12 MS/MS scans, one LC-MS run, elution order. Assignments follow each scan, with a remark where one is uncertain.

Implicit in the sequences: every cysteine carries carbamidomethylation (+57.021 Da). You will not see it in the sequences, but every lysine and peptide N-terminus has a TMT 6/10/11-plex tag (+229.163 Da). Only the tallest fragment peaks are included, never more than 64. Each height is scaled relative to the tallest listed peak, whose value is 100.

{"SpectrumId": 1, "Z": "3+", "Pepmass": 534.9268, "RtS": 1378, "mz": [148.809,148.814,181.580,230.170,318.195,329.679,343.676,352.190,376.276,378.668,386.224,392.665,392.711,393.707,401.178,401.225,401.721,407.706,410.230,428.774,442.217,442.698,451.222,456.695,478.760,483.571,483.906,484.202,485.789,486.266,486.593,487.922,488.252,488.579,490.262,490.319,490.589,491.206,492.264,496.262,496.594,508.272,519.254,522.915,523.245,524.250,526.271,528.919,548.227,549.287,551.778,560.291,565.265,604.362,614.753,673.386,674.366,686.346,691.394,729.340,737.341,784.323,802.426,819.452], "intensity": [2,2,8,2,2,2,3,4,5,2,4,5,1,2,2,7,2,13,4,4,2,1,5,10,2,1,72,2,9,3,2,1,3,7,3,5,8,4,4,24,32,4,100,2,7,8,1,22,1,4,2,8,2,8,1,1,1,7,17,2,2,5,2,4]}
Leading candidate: S(+79.97)SYHQSNNK (confidence 0.55); alternatively SS(+79.97)YHQSNNK (confidence 0.45)
These differ only in where the modification sits.
Protein match: Uncharacterized protein (PF3D7_0723400, Q8IBL9)
Protein positions: 5-13
Peak annotations for the first candidate: precursor-H2O+++ (528.92), y4 (691.39), b5-H3PO4++ (407.71), b5++ (456.70), y3 (604.36), y7++ (560.29), y5-H2O++ (401.23), b4-H3PO4 (686.35), b4 (784.32), b6-H3PO4++ (451.22), b4++ (392.67), y2 (490.32), y1 (376.28), b2-H3PO4 (386.22), b6-H2O++ (491.21), y5 (819.45), y5++ (410.23), b3-H3PO4 (549.29), b4-H3PO4++ (343.68), y5-NH3++ (401.72), whole tag (230.17), b2 (484.20), y6++ (478.76), y5-NH3 (802.43), b8-H3PO4++ (565.27), y7-NH3++ (551.78), y4-NH3 (674.37), y4-H2O (673.39), b7-H2O++ (548.23)

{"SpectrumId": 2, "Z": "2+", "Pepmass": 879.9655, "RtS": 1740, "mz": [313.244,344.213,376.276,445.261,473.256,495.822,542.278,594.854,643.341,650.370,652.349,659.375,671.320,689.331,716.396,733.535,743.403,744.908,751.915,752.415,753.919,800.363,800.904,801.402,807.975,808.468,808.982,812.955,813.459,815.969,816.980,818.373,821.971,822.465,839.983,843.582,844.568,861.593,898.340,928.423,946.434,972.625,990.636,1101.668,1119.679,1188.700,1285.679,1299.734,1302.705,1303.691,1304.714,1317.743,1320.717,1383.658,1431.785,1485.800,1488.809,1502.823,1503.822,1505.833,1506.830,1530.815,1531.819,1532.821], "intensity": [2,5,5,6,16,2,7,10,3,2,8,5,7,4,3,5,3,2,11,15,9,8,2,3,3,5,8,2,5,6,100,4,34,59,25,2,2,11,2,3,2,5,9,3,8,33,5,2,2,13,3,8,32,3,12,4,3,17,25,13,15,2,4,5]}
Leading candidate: NES(+79.97)EEQKK (confidence 0.99)
Molecular formula: C63[13C]12H127N15[15N]3O27P
Mass error: -0.3 ppm
Bond coverage: 7 of 7
Protein match: CCR4-NOT transcription complex subunit 4, putative (PF3D7_1235300, Q8I569)
Protein positions: 836-843
Order not shown by the fragments: none
Peak annotations: y6-H3PO4 (1188.70), b2 (473.26), y3 (861.59), y6-H3PO4++ (594.85), y4 (990.64), y5 (1119.68), b5-H3PO4 (800.36), y7-H3PO4 (1317.74), b4-H3PO4 (671.32), b3-H3PO4 (542.28), a2 (445.26), y2 (733.54), y4-H2O (972.63), b7-H3PO4 (1285.68), b1 (344.21), y7-H3PO4++ (659.38), y1 (376.28), b7-H3PO4++ (643.34), b7 (1383.66), b6-H3PO4 (928.42), y5-H2O (1101.67), y3-H2O (843.58), b5 (898.34), y4++ (495.82), y3-NH3 (844.57)

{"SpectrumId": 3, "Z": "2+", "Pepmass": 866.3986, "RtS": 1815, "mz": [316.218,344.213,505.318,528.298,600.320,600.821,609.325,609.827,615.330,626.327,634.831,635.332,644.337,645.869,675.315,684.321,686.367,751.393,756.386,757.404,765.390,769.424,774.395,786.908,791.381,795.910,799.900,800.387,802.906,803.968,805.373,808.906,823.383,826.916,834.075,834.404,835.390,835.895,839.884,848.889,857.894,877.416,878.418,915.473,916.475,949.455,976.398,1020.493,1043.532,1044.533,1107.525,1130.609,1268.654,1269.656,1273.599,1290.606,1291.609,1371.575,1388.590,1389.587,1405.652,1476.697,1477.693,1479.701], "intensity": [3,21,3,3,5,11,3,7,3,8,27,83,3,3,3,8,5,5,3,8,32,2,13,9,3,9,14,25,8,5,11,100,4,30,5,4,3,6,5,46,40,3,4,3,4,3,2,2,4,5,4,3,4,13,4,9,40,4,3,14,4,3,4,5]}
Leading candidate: NPSSAAGTQRS(+79.97)PYS (confidence 0.99)
Molecular formula: C66[13C]4H112N20[15N]O28P
Mass error: -0.1 ppm
Bond coverage: 8 of 13
Protein match: T-complex protein 1 subunit eta (MAL3P3.6, O77323)
Protein positions: 526-539
Order not shown by the fragments: P2-S3, G7-T8, S11-S14
Peak annotations: b11-H3PO4++ (634.83), b1 (344.21), y13-H3PO4 (1290.61), b6 (757.40), b5 (686.37), b10++ (600.32), b11-H3PO4 (1268.65), b9 (1043.53), a1 (316.22), y13 (1388.59), b3 (528.30), b4 (615.33), y8-H3PO4 (877.42), b8 (915.47)

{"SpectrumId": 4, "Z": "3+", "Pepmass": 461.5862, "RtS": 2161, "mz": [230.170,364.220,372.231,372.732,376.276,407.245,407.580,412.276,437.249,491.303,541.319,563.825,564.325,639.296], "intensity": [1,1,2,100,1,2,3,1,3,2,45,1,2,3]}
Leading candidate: IS(+79.97)EPRDK (confidence 0.98)
Molecular formula: C51[13C]8H102N13[15N]2O20P
Mass error: -0.3 ppm
Bond coverage: 4 of 6
Protein match: Long-chain-fatty-acid--CoA ligase (PF3D7_0525100, Q8I3L4)
Protein positions: 14-20
Order not shown by the fragments: I1-S2, P4-R5
Peak annotations: y4++ (372.73), b3-H3PO4 (541.32), y5++ (437.25), b3 (639.30), y2 (491.30), y1 (376.28), whole tag (230.17), y4-NH3++ (364.22), b2-H3PO4 (412.28)

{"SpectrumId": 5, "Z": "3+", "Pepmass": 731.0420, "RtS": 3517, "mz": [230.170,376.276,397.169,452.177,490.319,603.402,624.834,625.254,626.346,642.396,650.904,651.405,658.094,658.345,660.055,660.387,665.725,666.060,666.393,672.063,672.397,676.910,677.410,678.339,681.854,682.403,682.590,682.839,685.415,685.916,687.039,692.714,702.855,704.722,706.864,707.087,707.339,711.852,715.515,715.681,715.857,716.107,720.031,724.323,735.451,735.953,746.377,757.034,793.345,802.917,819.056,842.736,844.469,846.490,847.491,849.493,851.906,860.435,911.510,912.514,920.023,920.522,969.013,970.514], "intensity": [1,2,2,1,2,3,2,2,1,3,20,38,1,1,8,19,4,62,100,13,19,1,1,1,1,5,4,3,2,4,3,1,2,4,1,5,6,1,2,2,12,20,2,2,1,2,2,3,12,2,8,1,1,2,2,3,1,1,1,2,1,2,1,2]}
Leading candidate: S(+79.97)NNVS(+79.97)PKNEINK (confidence 0.90)
Molecular formula: C79[13C]12H156N21[15N]3O33P2
Mass error: -0.6 ppm
Bond coverage: 8 of 11
Protein match: Replication factor C subunit 1 (PF3D7_0219600, O96271)
Protein positions: 149-160
Order not shown by the fragments: P6-K7, N8-E9
Peak annotations: y7++ (650.90), b5-H3PO4 (793.35), y7-NH3++ (642.40), y3 (603.40), y2 (490.32), y1 (376.28), b4 (724.32), y5 (846.49), b3 (625.25), b1 (397.17), y8-H3PO4++ (685.42), b4-H3PO4 (626.35), whole tag (230.17)

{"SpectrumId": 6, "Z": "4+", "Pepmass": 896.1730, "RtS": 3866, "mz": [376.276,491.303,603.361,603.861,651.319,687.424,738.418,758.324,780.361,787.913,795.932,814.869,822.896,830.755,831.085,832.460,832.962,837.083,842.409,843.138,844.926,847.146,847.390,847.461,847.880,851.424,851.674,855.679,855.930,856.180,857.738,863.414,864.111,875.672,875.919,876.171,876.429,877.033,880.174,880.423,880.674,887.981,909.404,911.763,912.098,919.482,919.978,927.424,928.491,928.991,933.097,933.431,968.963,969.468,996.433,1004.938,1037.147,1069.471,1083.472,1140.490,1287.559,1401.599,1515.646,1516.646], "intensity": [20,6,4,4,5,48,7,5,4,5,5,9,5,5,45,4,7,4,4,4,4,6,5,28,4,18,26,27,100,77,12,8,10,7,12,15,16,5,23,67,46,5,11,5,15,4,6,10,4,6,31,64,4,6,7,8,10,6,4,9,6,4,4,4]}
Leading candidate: EYEEESSGFNNIQHDNTM(+15.99)KS(+79.97)PVDK (confidence 0.95)
Molecular formula: C141[13C]12H237N35[15N]3O56PS
Mass error: -0.2 ppm
Bond coverage: 14 of 23
Protein match: J domain-containing protein (PF3D7_1142100, Q8IHU4)
Protein positions: 1898-1921
Order not shown by the fragments: E1-E3, I12-H14, N16-S20, P21-V22
Peak annotations: precursor-CH4SO++++ isotope (880.42), y4 (687.42), precursor-CH4SO++++ 2nd isotope (880.67), precursor-CH4SO++++ (880.17), y1 (376.28), b5 (909.40), b8 (1140.49), b15++ (1004.94), b6 (996.43), y9-H3PO4++ (738.42), b9 (1287.56), b23+++ (1069.47), y12-NH3++ isotope (969.47), y2 (491.30), y12-H3PO4++ isotope (928.99), b3 (651.32), y10-H3PO4++ (795.93), b4 (780.36), b7 (1083.47), y10++ (844.93), y12-NH3++ (968.96), b10 (1401.60), b11 isotope (1516.65), b11 (1515.65), y12-H3PO4++ (928.49)

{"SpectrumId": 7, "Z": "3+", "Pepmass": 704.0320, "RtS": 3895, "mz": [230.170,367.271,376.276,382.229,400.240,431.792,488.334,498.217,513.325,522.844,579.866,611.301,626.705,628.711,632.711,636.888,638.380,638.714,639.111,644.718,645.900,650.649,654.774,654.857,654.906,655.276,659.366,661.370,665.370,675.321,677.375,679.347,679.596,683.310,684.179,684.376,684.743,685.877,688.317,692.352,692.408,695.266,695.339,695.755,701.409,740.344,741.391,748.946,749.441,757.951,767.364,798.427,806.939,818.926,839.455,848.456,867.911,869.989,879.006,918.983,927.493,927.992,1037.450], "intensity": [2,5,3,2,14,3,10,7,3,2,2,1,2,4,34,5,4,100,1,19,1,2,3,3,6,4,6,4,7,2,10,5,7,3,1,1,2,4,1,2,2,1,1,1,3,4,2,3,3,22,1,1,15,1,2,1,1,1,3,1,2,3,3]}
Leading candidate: ST(+79.97)LENNS(+79.97)LEKK (confidence 0.90); alternatively S(+79.97)TLENNS(+79.97)LEKK (confidence 0.10)
These differ only in where the modification sits.
Molecular formula: C76[13C]12H153N18[15N]3O33P2
Mass error: +0.6 ppm
Bond coverage: 7 of 10
Protein match: Uncharacterized protein (PF3D7_1227700, Q8I5E1)
Protein positions: 586-596
Order not shown by the fragments: S1-T2, N5-S7
Peak annotations for the first candidate: y9-H3PO4++ (757.95), y9++ (806.94), b2-H3PO4 (400.24), y4++ (488.33), b2 (498.22), y7-H3PO4++ (636.89), y2++ (367.27), b4 (740.34), y7++ (685.88), b3-H3PO4 (513.33), y1 (376.28), b7-H3PO4 (1037.45), y3++ (431.79), y8-H3PO4++ (701.41), y5-H3PO4++ (522.84), y8-H2O++ (741.39), y6-H3PO4++ (579.87), whole tag (230.17), b3 (611.30), b10++ (867.91), y9-NH3++ (798.43), y10-H3PO4++ (848.46), b10-H3PO4++ (818.93)

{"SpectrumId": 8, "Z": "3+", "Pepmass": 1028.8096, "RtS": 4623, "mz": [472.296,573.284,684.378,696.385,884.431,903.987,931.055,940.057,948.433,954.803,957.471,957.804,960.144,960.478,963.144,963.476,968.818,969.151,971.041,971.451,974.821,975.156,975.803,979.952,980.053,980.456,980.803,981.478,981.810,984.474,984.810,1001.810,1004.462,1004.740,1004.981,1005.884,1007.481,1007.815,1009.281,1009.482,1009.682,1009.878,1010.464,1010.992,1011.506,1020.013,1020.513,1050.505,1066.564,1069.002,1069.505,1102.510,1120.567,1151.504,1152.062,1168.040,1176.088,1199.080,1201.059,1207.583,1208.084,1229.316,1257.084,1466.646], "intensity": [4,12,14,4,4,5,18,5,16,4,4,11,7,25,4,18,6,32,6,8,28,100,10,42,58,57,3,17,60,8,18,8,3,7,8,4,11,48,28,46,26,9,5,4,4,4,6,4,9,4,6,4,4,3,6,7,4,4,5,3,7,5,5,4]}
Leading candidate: NNDM(+15.99)LDNQFEENRIANTS(+79.97)NYK (confidence 0.40); alternatively NNDM(+15.99)LDNQFEENRIANT(+79.97)SNYK (confidence 0.15)
These differ only in where the modification sits.
Peak annotations for the first candidate: b6 (948.43), b3 (573.28), precursor-CH4SO+++ (1007.48), y18-H3PO4++ isotope (1208.08), y15-H3PO4++ isotope (1020.51), y15++ isotope (1069.51), y10-H3PO4++ (696.39), b6-CH4SO (884.43), y15++ (1069.00), y15-H3PO4++ (1020.01), b10 (1466.65), y18-H3PO4++ (1207.58)

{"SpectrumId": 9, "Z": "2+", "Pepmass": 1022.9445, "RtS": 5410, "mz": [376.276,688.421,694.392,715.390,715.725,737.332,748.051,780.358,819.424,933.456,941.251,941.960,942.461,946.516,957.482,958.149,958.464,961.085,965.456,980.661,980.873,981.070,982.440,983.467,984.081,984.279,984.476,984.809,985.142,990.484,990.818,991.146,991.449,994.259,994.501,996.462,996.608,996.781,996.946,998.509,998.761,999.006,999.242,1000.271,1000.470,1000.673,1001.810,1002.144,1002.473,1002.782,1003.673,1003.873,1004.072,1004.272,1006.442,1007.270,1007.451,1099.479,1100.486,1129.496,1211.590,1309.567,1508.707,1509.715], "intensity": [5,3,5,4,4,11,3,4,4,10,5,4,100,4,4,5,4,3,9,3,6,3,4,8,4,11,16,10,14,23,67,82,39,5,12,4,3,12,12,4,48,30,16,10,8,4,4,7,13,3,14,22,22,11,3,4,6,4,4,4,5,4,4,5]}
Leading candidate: DNYDMM(+15.99)INS(+79.97)MEK (confidence 0.45); alternatively DNYDM(+15.99)MINS(+79.97)MEK (confidence 0.40)
These differ only in where the modification sits.
Protein match: Uncharacterized protein (PF3D7_1426800, Q8ILJ6)
Protein positions: 461-472
Peak annotations for the first candidate: b4 (737.33), y1 (376.28), y5-H3PO4 (819.42)

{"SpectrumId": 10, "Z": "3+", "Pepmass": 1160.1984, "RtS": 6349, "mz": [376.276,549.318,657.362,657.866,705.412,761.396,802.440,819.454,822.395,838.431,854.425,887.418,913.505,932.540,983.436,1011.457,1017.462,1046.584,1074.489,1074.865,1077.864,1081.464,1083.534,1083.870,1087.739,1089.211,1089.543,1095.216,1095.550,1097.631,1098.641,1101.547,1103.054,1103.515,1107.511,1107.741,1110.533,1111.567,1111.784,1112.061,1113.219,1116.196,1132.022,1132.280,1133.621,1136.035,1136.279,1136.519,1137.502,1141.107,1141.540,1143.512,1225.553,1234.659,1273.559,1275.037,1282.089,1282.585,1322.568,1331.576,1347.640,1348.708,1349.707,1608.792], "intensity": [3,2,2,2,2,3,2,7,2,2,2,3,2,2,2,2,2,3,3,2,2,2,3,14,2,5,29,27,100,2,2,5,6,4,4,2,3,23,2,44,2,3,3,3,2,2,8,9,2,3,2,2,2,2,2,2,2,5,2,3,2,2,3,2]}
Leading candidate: NLRNGELAS(+79.97)FS(+79.97)YEMENTSNINNNTK (confidence 0.80); alternatively NLRNGELAS(+79.97)FSY(+79.97)EMENTSNINNNTK (confidence 0.10)
These differ only in where the modification sits.
Protein match: Phospholipid-transporting ATPase, putative (PF3D7_1223400, Q8I5I3)
Protein positions: 815-839
Peak annotations for the first candidate: y5 (819.45), y10 isotope (1349.71), y1 (376.28), y7 (1046.58), y9 (1234.66), b10-H3PO4++ isotope (657.87), b10-H3PO4++ (657.36), b6 (913.51), y4 (705.41), y10 (1348.71), b8++ (549.32), y6 (932.54), b8 isotope (1098.64), b8 (1097.63), y12 (1608.79), y8 (1133.62), y19-NH3++ (1275.04), b12-H3PO4++ (822.40)

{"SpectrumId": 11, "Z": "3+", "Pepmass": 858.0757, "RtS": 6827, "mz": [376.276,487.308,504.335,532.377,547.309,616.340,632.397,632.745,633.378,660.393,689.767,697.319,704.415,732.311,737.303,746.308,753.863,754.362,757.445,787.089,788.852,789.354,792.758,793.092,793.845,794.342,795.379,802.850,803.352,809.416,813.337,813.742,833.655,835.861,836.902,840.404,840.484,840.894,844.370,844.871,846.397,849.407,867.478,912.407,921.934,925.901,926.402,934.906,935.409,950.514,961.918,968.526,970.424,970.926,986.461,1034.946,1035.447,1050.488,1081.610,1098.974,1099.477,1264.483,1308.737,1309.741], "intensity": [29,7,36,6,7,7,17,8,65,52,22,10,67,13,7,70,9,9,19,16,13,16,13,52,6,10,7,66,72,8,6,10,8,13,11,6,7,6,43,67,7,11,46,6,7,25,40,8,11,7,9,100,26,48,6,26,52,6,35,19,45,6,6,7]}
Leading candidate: RNSS(+79.97)S(+79.97)LDDNLITYAEQK (confidence 0.40); alternatively RNS(+79.97)SS(+79.97)LDDNLITYAEQK (confidence 0.30); alternatively RNS(+79.97)S(+79.97)SLDDNLITYAEQK (confidence 0.25)
These differ only in where the modification sits.
Protein match: Uncharacterized protein (PF3D7_1013600, Q8IJQ9)
Protein positions: 2047-2063
Peak annotations for the first candidate: y6 (968.53), b11++ isotope (803.35), b10++ (746.31), y4 (704.42), b12-H2O++ isotope (844.87), b11++ (802.85), y3 (633.38), b15++ isotope (1035.45), b14++ isotope (970.93), y5 (867.48), b16++ isotope (1099.48), b12-H2O++ (844.37), b13-H2O++ isotope (926.40), y2 (504.34), y7 (1081.61), y1 (376.28), b15++ (1034.95), b14++ (970.42), b13-H2O++ (925.90), b9++ (689.77), b16++ (1098.97), b13++ isotope (935.41), b11-NH3++ (794.34), b10-H3PO4++ (697.32), b11-H3PO4++ isotope (754.36), b14-NH3++ (961.92), b11-H3PO4++ (753.86), b8++ (632.75), b13++ (934.91), y6-H2O (950.51), y2-NH3 (487.31), y9 isotope (1309.74), b8 (1264.48), y9 (1308.74), b11-H2O++ (793.85)

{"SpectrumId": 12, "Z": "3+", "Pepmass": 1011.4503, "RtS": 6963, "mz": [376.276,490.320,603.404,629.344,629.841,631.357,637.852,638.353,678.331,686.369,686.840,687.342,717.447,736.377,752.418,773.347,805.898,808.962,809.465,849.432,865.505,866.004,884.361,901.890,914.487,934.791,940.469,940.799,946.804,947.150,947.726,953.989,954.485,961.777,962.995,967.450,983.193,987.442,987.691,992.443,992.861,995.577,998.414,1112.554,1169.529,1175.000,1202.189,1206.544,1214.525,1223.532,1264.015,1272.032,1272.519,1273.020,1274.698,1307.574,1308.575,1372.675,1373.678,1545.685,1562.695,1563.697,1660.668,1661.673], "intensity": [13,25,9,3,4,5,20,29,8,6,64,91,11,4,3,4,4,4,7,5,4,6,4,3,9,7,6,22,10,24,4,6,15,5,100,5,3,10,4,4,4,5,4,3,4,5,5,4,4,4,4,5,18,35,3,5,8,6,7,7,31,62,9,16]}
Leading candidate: NNDIYNNDDS(+79.97)SVPYS(+79.97)DLNINK (confidence 0.55); alternatively NNDIYNNDDSS(+79.97)VPYS(+79.97)DLNINK (confidence 0.40)
These differ only in where the modification sits.
Protein match: Uncharacterized protein (PF3D7_0522100, Q8I3P2)
Protein positions: 55-75
Peak annotations for the first candidate: y9++ isotope (687.34), y9++ (686.84), b12-H3PO4 (1562.70), y9-H3PO4++ isotope (638.35), y2 (490.32), y9-H3PO4++ (637.85), b12 isotope (1661.67), y1 (376.28), y4 (717.45), y3 (603.40), b12 (1660.67), y9-NH3++ (678.33), b9 isotope (1308.58), y9 isotope (1373.68), b4 (686.37), y9 (1372.68), b9 (1307.57), b5 (849.43), y10++ (736.38), y7 (1112.55), y9-H3PO4 (1274.70)

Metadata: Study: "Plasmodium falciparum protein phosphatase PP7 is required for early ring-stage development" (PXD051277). The biological material was derived from Plasmodium falciparum 3D7. Sample conditions: strain: 3D7 DiCre PP7-HA:loxP; material: schizonts (saponin-lysed parasite pellet); medium: RPMI 1640 with Albumax II in human erythrocytes; extract: SMOAC phosphopeptide enrichment, basic reversed-phase fractionation; tmt channels: vehicle (DMSO) vs rapamycin-induced PP7 disruption, 5 each; fraction: fraction 4. The digestion used trypsin. Setup: Orbitrap Eclipse, CID.